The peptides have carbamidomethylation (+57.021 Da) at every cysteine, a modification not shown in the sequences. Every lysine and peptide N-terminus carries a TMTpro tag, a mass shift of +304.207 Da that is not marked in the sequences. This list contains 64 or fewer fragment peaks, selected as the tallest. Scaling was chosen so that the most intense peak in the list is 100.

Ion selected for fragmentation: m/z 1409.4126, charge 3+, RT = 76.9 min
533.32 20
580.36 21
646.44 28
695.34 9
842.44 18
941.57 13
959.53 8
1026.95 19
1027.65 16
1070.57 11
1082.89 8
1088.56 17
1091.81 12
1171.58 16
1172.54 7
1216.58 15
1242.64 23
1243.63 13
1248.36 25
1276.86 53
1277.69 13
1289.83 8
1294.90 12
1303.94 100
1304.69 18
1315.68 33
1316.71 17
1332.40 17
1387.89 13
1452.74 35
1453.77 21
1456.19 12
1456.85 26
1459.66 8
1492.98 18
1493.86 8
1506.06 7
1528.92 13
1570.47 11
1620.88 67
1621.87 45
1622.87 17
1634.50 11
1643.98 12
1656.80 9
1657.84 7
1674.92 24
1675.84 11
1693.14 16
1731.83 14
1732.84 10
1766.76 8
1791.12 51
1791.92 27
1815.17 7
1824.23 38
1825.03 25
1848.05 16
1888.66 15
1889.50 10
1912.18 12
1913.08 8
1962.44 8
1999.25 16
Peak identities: 1303.94 b19++ | 1620.88 y12 | 1276.86 y18++ | 1791.12 y28++ | 1621.87 y12 M+1 | 1824.23 b29++ | 1452.74 y10 | 1315.68 b9 | 646.44 b3 | 1248.36 y17++ | 1674.92 b13 | 1242.64 y8 | 580.36 y2 | 1453.77 y10 M+1 | 533.32 b2 | 1492.98 b23++ | 842.44 y4 | 1088.56 b7 | 1316.71 b9 M+1 | 1693.14 b27++ | 1171.58 y7 | 1888.66 b30++ | 1216.58 b8 | 1731.83 b14 | 1387.89 b21++ | 941.57 y5 | 1243.63 y8 M+1 | 1456.19 y22++ | 1091.81 y14++ | 1294.90 b19-H2O++ | 1912.18 y30++ | 1634.50 y25++ or b26-H2O++ | 1675.84 b13 M+1 | 1070.57 y6 | 1732.84 b14 M+1 | 1656.80 b13-H2O | 695.34 y3 | 1766.76 b28++ | 1459.66 b11 | 959.53 b6 | 1506.06 y23++ | 1172.54 y7 M+1 | 1815.17 b29-H2O++
Top hit: VELPSEEQVSGSQGPSEEKPAPLATEVFDEK, secure
PTMs: only the fixed ones
Theoretical neutral mass: 4225.2100 Da
Precursor error: +1.4 ppm
Cleavages seen: 21 of 30
Measured neutral mass: 4225.216 Da
Order not shown by the fragments: P4-E6, S10-G11, S12-Q13, P15-E17, E18-K19, P20-A21, P22-L23

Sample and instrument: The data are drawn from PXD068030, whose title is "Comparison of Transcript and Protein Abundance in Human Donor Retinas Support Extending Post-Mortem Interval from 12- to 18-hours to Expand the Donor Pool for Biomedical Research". Sampled organism(s): Homo sapiens. Digestion was done with trypsin. Tandem mass spectra were obtained on Orbitrap Eclipse by means of CID fragmentation. Fragment tolerance: 0.5 m/z.